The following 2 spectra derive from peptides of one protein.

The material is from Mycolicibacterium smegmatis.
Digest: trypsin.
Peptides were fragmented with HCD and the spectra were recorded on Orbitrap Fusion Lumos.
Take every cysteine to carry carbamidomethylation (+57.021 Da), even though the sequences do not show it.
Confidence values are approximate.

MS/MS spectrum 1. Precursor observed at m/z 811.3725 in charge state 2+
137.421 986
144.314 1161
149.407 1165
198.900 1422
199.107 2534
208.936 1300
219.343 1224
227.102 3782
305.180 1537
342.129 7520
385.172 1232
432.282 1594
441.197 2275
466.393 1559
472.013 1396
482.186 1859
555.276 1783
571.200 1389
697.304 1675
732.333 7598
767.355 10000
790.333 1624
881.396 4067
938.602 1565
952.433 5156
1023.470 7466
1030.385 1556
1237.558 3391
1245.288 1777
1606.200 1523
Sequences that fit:
1. GTPEDVAANPDSYTGK, 99%
Assignments: 199.107: internal TP, 227.102: internal PE, 305.180: y3, 342.129: internal PED, 385.172: b4, 441.197: y8++, 482.186: b5-H2O, 555.276: y5, 732.333: y14++, 767.355: y7, 881.396: y8, 952.433: b10, 1023.470: y10, 1237.558: y12

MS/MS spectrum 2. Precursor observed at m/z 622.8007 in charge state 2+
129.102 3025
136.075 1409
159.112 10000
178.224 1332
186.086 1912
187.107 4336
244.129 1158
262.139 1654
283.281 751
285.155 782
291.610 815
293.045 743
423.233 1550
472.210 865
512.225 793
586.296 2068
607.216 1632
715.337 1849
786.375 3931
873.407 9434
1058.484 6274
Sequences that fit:
1. SVGQSAEYFTR, 99%
Assignments: 136.075: imm Y, 159.112: a2, 186.086: internal GQ, 187.107: b2, 244.129: b3, 285.155: internal VGQ, 423.233: y3, 586.296: y4, 715.337: y5, 786.375: y6, 873.407: y7, 1058.484: y9

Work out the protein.
UvrABC system protein A (uvrA, A0QYW4).

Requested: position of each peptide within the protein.
SVGQSAEYFTR (316-326), GTPEDVAANPDSYTGK (929-944).

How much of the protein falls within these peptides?
In residues: 27 of 964, or 3%.